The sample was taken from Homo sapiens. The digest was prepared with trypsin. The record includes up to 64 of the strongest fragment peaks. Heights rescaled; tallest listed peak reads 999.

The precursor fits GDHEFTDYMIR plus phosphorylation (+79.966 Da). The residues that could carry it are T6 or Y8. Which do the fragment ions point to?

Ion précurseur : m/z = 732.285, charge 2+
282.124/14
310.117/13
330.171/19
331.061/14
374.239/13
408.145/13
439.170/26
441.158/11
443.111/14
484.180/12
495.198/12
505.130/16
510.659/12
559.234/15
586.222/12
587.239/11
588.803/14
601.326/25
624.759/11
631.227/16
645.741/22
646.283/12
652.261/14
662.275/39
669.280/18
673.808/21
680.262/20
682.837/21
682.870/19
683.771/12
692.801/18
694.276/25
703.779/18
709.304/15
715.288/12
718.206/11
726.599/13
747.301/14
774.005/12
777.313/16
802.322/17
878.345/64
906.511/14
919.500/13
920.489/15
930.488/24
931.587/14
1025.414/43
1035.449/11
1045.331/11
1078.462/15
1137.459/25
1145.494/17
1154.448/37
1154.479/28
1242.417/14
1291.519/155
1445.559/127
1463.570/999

Localization to Y8 is in line with y4 at 662.275 and y5 at 777.313; localization to T6 is not. The modification lies on Y8, hence GDHEFTDY[+79.9663]MIR.

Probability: 99%
Peak identities: 662.28 -> y4 | 777.31 -> y5 | 878.35 -> y6 | 1025.41 -> y7 | 1154.45 -> y8 | 1291.52 -> y9 | 703.78 -> y10 2+ | 310.12 -> b3 | 586.22 -> b5 | 1045.33 -> b8 | 282.12 -> a3 | 1463.57 -> prec